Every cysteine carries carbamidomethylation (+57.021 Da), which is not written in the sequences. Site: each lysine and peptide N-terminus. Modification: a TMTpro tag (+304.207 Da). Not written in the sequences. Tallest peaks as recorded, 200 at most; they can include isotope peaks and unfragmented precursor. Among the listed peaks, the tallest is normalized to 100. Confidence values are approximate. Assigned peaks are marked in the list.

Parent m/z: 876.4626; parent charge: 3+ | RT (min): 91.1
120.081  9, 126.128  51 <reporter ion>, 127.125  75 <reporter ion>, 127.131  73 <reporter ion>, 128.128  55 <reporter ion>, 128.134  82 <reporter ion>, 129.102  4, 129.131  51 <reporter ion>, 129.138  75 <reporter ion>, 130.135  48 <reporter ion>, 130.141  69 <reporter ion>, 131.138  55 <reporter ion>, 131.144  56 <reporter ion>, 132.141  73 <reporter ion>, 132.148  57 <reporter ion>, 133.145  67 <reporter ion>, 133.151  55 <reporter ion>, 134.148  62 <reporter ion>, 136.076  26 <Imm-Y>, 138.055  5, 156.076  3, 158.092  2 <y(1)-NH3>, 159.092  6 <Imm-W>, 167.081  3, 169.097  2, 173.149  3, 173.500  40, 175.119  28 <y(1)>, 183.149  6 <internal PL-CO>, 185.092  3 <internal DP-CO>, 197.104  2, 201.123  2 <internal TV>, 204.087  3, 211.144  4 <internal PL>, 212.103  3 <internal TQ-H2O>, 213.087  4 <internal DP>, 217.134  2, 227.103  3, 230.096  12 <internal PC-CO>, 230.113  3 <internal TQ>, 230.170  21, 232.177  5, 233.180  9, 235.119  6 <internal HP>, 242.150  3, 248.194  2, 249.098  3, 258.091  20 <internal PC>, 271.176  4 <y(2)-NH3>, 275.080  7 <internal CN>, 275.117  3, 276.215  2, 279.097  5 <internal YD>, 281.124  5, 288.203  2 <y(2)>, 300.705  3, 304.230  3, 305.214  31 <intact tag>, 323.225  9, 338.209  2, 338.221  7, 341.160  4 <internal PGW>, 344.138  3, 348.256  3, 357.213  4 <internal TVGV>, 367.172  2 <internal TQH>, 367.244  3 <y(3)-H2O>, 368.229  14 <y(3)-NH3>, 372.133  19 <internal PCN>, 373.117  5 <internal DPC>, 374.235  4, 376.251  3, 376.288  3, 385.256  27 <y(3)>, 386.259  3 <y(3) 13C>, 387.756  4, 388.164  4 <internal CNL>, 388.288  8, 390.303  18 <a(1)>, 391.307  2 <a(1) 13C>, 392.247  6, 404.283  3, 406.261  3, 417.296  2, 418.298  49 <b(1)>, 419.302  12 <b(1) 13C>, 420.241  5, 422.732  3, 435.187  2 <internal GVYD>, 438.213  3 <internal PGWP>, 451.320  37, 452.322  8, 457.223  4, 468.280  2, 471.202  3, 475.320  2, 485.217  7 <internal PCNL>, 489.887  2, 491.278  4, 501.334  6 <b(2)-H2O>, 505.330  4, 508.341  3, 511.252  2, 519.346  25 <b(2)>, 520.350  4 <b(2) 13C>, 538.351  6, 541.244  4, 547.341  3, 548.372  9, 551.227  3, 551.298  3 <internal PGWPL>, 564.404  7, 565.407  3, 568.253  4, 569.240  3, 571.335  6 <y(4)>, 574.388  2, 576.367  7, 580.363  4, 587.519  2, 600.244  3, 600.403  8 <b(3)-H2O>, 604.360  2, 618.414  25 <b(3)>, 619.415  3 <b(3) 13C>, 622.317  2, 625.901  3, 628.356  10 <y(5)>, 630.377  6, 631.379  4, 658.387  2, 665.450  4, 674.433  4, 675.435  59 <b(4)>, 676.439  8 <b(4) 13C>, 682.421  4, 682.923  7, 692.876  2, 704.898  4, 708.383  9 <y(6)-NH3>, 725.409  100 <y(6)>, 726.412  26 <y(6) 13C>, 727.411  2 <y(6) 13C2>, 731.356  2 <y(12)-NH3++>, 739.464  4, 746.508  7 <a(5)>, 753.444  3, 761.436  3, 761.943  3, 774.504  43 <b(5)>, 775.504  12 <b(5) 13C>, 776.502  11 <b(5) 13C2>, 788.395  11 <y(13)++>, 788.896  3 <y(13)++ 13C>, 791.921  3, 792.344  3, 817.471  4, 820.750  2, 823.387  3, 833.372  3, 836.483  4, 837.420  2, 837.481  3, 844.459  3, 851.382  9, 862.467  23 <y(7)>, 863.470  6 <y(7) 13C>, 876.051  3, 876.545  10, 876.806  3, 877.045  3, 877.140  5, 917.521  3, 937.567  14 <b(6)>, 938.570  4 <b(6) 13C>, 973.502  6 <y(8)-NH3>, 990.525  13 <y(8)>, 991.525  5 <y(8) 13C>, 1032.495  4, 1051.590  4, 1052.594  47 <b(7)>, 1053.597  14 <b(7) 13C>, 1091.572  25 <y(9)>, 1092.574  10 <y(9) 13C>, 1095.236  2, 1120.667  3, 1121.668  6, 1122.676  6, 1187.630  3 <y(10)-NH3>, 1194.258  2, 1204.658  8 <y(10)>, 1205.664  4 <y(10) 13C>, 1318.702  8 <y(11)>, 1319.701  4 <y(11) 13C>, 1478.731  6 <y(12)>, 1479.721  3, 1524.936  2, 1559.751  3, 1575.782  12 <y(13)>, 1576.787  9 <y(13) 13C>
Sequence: LTVGVYDPCNLTQHPGWPLR
Posterior probability: 99%
Mods: only the fixed ones
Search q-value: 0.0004
Organism: Rattus norvegicus
Precursor neutral mass: 2626.366 Da
Residues the ladder does not order: none

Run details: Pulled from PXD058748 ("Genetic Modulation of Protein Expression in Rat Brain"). Species sampled: Rattus norvegicus. Recorded for this sample: material: whole brain. Enzyme: trypsin. Run on Orbitrap Fusion, fragmented with HCD.